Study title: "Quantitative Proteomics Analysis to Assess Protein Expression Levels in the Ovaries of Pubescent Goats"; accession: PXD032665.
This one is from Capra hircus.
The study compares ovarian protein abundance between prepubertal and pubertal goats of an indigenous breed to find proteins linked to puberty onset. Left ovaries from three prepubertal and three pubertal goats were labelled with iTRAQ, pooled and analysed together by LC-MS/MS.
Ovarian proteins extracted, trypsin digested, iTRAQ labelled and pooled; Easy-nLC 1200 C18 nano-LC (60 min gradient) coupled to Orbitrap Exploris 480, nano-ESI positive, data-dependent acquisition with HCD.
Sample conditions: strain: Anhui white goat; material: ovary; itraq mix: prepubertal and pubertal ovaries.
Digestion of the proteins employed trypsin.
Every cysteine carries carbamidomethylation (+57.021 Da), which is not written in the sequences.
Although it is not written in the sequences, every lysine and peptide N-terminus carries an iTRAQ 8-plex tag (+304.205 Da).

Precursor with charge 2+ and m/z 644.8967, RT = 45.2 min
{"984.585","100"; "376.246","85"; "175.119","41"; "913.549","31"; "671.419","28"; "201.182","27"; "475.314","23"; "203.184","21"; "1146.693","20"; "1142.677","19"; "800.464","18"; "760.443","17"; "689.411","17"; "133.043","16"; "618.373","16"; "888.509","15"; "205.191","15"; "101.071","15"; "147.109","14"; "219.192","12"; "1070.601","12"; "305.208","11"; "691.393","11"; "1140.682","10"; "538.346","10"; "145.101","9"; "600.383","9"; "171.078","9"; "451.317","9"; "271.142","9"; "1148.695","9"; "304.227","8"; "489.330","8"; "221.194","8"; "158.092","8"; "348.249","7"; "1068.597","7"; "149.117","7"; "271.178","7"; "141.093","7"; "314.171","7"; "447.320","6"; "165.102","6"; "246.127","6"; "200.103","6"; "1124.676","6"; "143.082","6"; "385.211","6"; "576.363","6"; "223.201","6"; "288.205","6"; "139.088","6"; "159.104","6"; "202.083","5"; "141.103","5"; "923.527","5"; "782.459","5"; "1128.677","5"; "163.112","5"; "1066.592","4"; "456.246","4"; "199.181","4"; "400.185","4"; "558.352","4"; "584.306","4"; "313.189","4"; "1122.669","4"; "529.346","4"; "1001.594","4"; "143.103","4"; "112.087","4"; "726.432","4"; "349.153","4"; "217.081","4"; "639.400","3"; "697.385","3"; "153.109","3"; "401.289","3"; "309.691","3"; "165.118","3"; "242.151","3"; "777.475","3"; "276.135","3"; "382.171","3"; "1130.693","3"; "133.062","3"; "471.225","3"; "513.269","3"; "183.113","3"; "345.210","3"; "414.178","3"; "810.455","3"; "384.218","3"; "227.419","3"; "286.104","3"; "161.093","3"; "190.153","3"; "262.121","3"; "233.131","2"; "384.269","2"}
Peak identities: 101.071 (immonium Q); 112.087 (immonium R-NH3); 143.082 (int(AA)); 158.092 (y1-NH3); 175.119 (y1); 200.103 (int(AQ)); 242.151 (int(QL)); 271.142 (int(AAQ)); 271.178 (y2-NH3); 288.205 (y2); 313.189 (int(AQL)); 314.171 (int(LEA)); 348.249 (a1); 376.246 (b1); 385.211 (int(LEAA)); 400.185 (int(EAAQ)); 401.289 (y3); 489.330 (b2); 529.346 (y4); 600.383 (y5); 618.373 (b3); 671.419 (y6); 689.411 (b4); 760.443 (b5); 782.459 (y7-H2O); 800.464 (y7); 888.509 (b6); 913.549 (y8); 1001.594 (b7)
What it could be: {"ALEAAQLIR": 0.99}
PTMs: only the fixed ones | Formula: C50[13C]7H101N16[15N]O16 | Calculated mass: 1287.7817 Da | Explained intensity: 40% | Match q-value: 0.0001
Likely co-fragmented peptide: AVTDCTSNFCLFQSTSK (4+), giving 451.317 (y1); 538.346 (y2); 576.363 (b3); 639.400 (y3); 691.393 (b4); 726.432 (y4)